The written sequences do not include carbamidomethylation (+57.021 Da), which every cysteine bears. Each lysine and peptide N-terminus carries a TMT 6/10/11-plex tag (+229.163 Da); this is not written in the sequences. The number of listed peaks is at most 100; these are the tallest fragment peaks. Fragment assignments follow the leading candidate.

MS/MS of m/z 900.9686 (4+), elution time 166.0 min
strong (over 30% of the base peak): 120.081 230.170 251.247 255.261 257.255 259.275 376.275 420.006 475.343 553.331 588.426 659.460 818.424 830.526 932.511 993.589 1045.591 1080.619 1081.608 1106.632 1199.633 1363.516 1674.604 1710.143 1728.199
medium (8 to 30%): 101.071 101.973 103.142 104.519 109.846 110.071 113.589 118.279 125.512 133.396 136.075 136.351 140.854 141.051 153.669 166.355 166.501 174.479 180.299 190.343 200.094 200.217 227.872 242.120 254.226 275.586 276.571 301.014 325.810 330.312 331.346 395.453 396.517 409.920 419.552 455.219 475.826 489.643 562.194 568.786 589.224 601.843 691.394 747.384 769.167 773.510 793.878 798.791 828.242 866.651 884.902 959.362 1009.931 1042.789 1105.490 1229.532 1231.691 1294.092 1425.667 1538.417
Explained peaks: y1 +K (376.28) | y2 +V (475.34) | y3 +L (588.43) | y4 +A (659.46) | y5 +N (773.51) | y6 +G (830.53) | y7 +Y (993.59) | y8 +S (1080.62) | b3 +VSH (553.33) | b6 +HEL (932.51) | b7 +L (1045.59) | immonium Q (101.07) | immonium H (110.07) | immonium F (120.08) | immonium Y (136.08) | cleaved tag (230.17)
Peptide matches: {"VSHHELLGQIMTDAGNEFGPGTSYGNALVK": "strong"}
Elemental formula: C153[13C]8H252N40[15N]2O49S
Precursor mass error: +0.1 ppm
Protein match: Endophilin-B (MGAL_10B062503, A0A8B6EM84)
Observed mass: 3599.845 Da
Stretches of unproven order: V1-H3, H4-L6, G8-T22

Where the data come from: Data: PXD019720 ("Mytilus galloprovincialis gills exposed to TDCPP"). The sample originates from Mytilus galloprovincialis. Experimental condition: run type: fraction series; material: gills; mixed conditions: control, solvent control (acetone) and TDCPP 10 µg/L at 7 and 28 days; extract: high pH reversed-phase peptide fraction; fraction: fraction 7. For digestion, trypsin was used. Which instrument? LTQ Orbitrap Elite.